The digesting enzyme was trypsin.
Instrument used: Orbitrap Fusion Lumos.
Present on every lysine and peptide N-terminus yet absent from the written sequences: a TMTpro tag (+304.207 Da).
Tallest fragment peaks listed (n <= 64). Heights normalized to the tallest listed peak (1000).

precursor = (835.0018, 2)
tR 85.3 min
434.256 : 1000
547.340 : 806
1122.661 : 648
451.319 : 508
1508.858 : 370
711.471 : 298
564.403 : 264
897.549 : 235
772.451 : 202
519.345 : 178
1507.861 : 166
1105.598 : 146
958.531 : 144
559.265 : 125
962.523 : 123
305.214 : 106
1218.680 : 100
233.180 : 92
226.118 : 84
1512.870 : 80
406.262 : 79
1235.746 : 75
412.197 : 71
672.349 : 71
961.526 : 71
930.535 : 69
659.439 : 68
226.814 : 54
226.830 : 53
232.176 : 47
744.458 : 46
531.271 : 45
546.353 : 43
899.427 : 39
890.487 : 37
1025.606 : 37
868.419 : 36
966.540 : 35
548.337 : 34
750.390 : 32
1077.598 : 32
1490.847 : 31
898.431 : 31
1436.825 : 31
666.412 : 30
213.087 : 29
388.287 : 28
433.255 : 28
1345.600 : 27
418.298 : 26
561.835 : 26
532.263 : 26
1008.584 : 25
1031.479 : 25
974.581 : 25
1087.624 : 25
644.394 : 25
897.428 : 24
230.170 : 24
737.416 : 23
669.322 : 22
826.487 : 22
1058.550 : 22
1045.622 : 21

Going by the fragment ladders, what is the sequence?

Precursor: m/z 835.0018; charge: 2+; neutral mass: 1667.989 Da.

Reading from the C-terminal end, the y series starts at water plus a proton (19.018):
y1 451.319: +432.301 = K(+304.21)
y2 564.403: +113.084 = L/I
y3 711.471: +147.068 = F
y4 897.549: +186.078 = W
y5 1025.606: +128.057 = Q
y6 1122.661: +97.055 = P
y7 1235.746: +113.085 = L/I
What remains between the final y ion and the whole peptide (MH+)? 433.25 = E with the terminal +304.21

Reading the b ions from the N-terminus, with a proton (1.007) as the start:
b1 434.256: +433.249 = E with the terminal +304.21
b2 547.340: +113.084 = L/I
b3 644.394: +97.054 = P
b4 772.451: +128.057 = Q
b5 958.531: +186.080 = W
b6 1105.598: +147.067 = F
b7 1218.680: +113.082 = L/I
From: last b ion; to: whole peptide (MH+ - H2O); difference: 432.31 = K(+304.21)

The matching sequence is EIPQWFIK, which has a calculated mass of 1667.990 Da. Telling L from I takes more than these masses.

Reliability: high
Explained peaks:
226.12,int(PQ)
305.21,tag ion
406.26,a(1)
412.20,int(PQW)
434.26,b(1)
451.32,y(1)
519.35,a(2)
547.34,b(2)
559.27,int(PQWF)
561.84,y(6)^2+
564.40,y(2)
644.39,b(3)
672.35,int(PQWFI)
711.47,y(3)
744.46,a(4)
772.45,b(4)
826.49,prec-NH3^2+
897.55,y(4)
930.54,a(5)
958.53,b(5)
1008.58,y(5)-NH3
1025.61,y(5)
1077.60,a(6)
1105.60,b(6)
1122.66,y(6)
1218.68,b(7)
1235.75,y(7)